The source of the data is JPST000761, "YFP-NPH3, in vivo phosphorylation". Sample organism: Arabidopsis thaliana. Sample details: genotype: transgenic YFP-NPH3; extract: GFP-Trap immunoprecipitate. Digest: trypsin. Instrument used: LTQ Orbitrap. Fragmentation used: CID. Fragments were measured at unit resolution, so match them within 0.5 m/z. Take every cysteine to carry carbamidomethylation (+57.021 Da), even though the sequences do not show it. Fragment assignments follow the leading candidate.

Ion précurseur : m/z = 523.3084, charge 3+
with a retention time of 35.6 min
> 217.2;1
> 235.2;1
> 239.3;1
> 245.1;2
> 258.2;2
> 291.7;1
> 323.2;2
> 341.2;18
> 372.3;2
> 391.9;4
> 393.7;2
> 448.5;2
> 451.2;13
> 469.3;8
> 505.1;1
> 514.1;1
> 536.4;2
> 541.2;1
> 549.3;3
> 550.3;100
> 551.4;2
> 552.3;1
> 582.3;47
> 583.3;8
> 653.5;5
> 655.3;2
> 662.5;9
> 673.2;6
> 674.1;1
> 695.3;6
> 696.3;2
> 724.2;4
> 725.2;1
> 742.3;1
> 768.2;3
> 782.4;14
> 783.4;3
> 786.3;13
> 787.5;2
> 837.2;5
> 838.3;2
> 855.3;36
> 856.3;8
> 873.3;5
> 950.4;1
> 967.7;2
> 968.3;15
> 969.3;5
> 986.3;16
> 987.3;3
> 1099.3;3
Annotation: 469.3 = y4 | 582.3 = y5 | 695.3 = y6 | 782.4 = y7 | 391.9 = y7²⁺ | 662.5 = y12²⁺ | 245.1 = b2 | 673.2 = b6 | 786.3 = b7 | 873.3 = b8 | 986.3 = b9 | 1099.3 = b10 | 550.3 = b10²⁺ | 451.2 = y4-H2O | 655.3 = b6-H2O | 768.2 = b7-H2O | 855.3 = b8-H2O | 968.3 = b9-H2O | 583.3 = y5 iso1 | 674.1 = b6 iso1 | 696.3 = y6 iso1 | 783.4 = y7 iso1 | 787.5 = b7 iso1 | 856.3 = b8-H2O iso1 | 969.3 = b9-H2O iso1 | 987.3 = b9 iso1
Best candidate: MIVESLISIIPPQK
Confidence: almost certain
Mods: none
Formula: C72H126N16O20S
Calculated mass: 1566.9055 Da
Error: -1.4 ppm
Precursor neutral mass: 1566.903 Da
Residues the ladder does not order: M1-I2, V3-L6, P11-K14